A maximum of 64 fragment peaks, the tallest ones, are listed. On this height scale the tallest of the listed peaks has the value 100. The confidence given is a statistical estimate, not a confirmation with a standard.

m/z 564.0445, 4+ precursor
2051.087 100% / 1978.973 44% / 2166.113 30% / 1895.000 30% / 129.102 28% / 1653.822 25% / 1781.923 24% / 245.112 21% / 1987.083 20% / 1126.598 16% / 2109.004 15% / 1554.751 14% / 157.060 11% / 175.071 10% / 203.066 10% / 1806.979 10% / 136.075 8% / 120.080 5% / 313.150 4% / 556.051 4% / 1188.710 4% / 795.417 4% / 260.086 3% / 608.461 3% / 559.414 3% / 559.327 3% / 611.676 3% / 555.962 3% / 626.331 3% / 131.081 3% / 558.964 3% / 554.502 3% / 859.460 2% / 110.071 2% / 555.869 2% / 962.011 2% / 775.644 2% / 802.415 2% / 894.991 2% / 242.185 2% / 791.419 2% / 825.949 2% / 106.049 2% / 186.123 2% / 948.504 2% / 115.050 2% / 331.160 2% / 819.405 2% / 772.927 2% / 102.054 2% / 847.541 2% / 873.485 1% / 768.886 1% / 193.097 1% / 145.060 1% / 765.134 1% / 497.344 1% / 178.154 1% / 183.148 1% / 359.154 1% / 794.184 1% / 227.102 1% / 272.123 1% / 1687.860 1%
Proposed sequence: SDGVIKVFNDM(ox)KVRKSSTPE, probability 90%
Modifications: oxidation on M11; Calculated monoisotopic mass: 2252.1471 Da; Error: +0.8 ppm; Matched intensity: 58%; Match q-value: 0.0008; Protein match: Cofilin-1 (CFL1, Q5E9F7); Protein positions: 8-27; Species: Bos taurus; Neutral mass: 2252.149 Da
Interpreted peaks: y2 (245.112) | y13 (1554.751) | y14 (1653.822) | y15 (1781.923) | y16 (1895.000) | y18 (2051.087) | y19 (2166.113) | b2 (203.066) | b3 (260.086) | b4 (359.154) | y2-H2O (227.102) | y18-CH4SO (1987.083) | a2 (175.071) | a4 (331.160) | internal IK (242.185) | internal DGV (272.123) | immonium E (102.054) | immonium F (120.080)

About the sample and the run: Source species: Bos taurus. The samples were not digested with a protease.